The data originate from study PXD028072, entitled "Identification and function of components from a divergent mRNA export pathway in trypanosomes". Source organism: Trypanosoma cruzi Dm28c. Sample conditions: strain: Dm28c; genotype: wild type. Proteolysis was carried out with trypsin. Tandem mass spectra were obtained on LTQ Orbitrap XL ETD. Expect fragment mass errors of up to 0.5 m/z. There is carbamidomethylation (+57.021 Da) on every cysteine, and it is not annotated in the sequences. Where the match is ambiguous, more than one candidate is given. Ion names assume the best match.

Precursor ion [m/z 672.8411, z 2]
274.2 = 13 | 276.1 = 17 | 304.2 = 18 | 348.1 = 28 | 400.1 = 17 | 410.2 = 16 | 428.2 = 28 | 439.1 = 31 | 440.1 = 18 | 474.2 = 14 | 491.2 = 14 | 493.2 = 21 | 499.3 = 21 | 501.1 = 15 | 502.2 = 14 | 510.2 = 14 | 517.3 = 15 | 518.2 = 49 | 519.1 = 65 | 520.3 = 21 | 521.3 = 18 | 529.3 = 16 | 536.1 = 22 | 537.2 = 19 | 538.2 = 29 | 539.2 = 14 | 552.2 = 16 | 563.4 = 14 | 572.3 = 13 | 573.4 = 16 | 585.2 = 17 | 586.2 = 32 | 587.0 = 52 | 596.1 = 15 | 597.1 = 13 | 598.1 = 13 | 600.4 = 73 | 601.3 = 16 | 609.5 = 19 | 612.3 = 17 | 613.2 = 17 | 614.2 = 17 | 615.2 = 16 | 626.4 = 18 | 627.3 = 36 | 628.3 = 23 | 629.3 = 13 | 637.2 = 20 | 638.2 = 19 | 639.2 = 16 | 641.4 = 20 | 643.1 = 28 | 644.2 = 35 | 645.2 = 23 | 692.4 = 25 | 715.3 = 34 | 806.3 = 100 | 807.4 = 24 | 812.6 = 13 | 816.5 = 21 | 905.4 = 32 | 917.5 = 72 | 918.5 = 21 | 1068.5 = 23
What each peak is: 274.2 is y2 +VR | 600.4 is y6 | 715.3 is y7 +D | 816.5 is y8 +T | 917.5 is y9 +T | 587.0 is y12(2+) +VGV | 428.2 is b5 | 529.3 is b6 +T | 601.3 is y6+i | 918.5 is y9+i
Leading candidate: TAVGVTTDPGGDVR
Estimated confidence: almost certain
Lower-ranked matches: none in contention
PTMs: none
Monoisotopic mass: 1343.6681 Da
Share of listed intensity explained: 22%
Protein match: Nuclear pore protein (TCDM_08273, V5BCK1)
Position in protein: 20-33
Observed mass: 1343.668 Da